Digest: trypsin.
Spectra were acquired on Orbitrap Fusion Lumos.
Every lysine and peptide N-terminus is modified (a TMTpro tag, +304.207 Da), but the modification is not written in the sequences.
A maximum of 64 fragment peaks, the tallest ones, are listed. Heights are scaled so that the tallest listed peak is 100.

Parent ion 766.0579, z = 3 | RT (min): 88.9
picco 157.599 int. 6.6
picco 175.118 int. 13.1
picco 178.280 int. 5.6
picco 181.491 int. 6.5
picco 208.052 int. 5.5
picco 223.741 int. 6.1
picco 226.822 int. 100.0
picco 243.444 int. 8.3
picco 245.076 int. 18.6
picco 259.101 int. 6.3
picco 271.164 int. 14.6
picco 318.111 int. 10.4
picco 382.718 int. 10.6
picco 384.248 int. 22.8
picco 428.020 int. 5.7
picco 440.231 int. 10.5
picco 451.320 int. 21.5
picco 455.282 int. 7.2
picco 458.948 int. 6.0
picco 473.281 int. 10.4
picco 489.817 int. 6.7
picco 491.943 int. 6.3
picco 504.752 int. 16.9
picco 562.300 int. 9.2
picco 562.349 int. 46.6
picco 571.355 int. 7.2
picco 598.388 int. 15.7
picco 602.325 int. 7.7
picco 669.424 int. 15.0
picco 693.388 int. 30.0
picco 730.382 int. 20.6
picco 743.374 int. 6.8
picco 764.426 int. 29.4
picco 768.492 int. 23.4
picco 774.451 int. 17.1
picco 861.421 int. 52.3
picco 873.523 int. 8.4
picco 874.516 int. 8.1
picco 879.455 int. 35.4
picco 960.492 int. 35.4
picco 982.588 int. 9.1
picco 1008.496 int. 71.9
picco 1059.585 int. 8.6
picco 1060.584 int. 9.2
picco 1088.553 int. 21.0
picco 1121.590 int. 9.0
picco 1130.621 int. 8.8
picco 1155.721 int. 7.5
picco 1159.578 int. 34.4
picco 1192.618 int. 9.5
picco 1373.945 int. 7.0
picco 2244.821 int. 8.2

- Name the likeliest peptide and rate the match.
  TGVMADEIAQVM[Oxidation]QENLAR
P(correct): 99%

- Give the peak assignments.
  - y_1, 175.118
- y_4, 473.281
- y_5, 602.325
- y_6, 730.382
- b_3, 562.349
- b_4, 693.388
- b_5, 764.426
- b_6, 879.455
- b_7, 1008.496
- b_9, 1192.618
- int MAD, 318.111

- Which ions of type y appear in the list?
  y1, y4, y5 and y6.

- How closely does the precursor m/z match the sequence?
  The computed m/z is 766.0581; the error is therefore -0.2 ppm.

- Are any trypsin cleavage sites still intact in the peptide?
  Count: 0.